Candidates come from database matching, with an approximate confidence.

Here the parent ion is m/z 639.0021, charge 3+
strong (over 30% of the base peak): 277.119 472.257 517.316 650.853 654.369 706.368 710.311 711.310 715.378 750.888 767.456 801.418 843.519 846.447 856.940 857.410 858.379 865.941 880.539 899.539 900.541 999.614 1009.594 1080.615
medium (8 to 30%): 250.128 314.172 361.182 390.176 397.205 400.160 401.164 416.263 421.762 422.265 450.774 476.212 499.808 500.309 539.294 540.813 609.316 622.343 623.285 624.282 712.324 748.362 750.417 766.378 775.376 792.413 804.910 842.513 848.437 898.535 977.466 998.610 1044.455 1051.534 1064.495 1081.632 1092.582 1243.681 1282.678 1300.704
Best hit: ALETAEGYAELLHTQLR
Assignment confidence: confident, 99%
Mods: none
Elemental formula: C84H135N23O28
Monoisotopic mass: 1913.9847 Da
Precursor error: -0.1 ppm
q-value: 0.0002
Species: Myxococcus xanthus
Cleavage: one end was not made by the enzyme
Fragment ions: 650.853 [y11^2+], 801.418 [y14^2+], 654.369 [y5], 865.941 [y15^2+], 715.378 [y12^2+], 1080.615 [y9], 767.456 [y6], 856.940 [y15-H2O^2+], 706.368 [y12-H2O^2+], 517.316 [y4], 880.539 [y7], 622.343 [y10^2+], 314.172 [b3], 540.813 [y9^2+], 416.263 [y3], 1300.704 [y11], 792.413 [y14-H2O^2+], 1243.681 [y10], 397.205 [b4-H2O]

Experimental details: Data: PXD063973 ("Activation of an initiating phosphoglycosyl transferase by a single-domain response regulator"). This one is from Myxococcus xanthus DK 1622. Conditions of this sample: strain: DK1622 background; material: cells. The digestion used trypsin. Instrument: Orbitrap Exploris 480; fragmentation: HCD.